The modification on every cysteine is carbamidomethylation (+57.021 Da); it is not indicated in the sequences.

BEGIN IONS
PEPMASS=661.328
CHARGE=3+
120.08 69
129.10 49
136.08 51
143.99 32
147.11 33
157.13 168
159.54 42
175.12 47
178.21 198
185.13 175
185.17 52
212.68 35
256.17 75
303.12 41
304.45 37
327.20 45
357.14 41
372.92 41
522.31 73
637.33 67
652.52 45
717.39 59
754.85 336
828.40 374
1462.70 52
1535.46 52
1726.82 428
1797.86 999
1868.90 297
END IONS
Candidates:
1) LAAAFGASRQEQDDYALR: 90%
Chemical formula: C85H132N26O29; Calculated monoisotopic mass: 1980.9654 Da; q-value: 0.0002; Observed mass: 1980.962 Da; Stretches of unproven order: G6-D13, Y15-L17
Peak assignments:
* 120.08 = F immonium
* 136.08 = Y immonium
* 157.13 = a2
* 175.12 = y1
* 185.13 = b2
* 256.17 = b3
* 327.20 = b4
* 522.31 = y4
* 637.33 = y5
* 754.85 = y13^2+
* 828.40 = y14^2+
* 1726.82 = y15
* 1797.86 = y16
* 1868.90 = y17

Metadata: Species in the dataset: Spodoptera frugiperda and Trichoplusia ni. Conditions of this sample: strain: High Five; material: cells; extract: tryptic peptides, high pH reversed-phase prefractionated; method: MaxQuant Andromeda peak list, HCD FTMS. Cleavage enzyme: trypsin. Note that fragments of known charge are reported as if singly charged.